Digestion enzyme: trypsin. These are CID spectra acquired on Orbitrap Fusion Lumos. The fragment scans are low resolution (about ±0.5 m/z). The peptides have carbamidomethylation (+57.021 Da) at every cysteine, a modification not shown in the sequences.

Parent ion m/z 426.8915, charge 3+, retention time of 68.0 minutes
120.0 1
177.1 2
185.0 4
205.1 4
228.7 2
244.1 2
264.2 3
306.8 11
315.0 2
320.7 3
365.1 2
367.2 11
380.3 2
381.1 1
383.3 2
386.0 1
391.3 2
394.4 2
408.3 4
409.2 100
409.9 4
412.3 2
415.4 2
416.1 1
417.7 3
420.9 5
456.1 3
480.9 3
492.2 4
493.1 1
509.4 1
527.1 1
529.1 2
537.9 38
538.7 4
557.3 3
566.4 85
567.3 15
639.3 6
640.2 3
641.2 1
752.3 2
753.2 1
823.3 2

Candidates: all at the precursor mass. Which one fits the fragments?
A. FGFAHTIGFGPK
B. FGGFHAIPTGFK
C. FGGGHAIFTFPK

Candidate C.

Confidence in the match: 99%
Fragment ions:
- 566.4: y11++
- 537.9: y10++
- 639.3: y5
- 205.1: b2
- 492.2: y4
- 264.2: b6++
- 557.3: y11-H2O++
- 456.1: b5
- 480.9: y8++
- 228.7: b5++
- 752.3: y6
- 412.3: y7++
- 527.1: b6
- 753.2: y6 iso1
- 493.1: y4 iso1